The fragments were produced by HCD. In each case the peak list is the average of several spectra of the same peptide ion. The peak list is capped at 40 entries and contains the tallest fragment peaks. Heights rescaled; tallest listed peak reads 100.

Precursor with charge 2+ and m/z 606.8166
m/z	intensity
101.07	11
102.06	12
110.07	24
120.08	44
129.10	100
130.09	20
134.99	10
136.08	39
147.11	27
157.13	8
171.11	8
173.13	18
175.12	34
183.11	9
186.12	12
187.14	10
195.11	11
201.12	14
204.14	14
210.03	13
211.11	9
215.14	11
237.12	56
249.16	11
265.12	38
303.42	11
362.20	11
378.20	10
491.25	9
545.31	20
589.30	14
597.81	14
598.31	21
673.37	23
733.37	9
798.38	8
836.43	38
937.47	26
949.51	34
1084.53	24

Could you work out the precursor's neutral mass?
By the relation M = (m/z − 1.00728) × 2, M is 1211.619 Da.

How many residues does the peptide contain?
11 residues long.

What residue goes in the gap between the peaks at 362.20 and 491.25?
Observed difference: 129.05. Matching residue: glutamate (E). Residue mass: 129.04.

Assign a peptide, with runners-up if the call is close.
- KFGFEIEGTGK	very high

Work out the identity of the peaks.
imm E at 102.06 | imm F at 120.08 | y1-H2O at 129.10 | y1-NH3 at 130.09 | y1 at 147.11 | y2-H2O at 186.12 | y2 at 204.14 | y5-H2O++ at 237.12 | y4 at 362.20 | y5 at 491.25 | parent-H2O++ at 597.81 | parent-NH3++ at 598.31 | y7 at 733.37 | y9 at 937.47 | y10 at 1084.53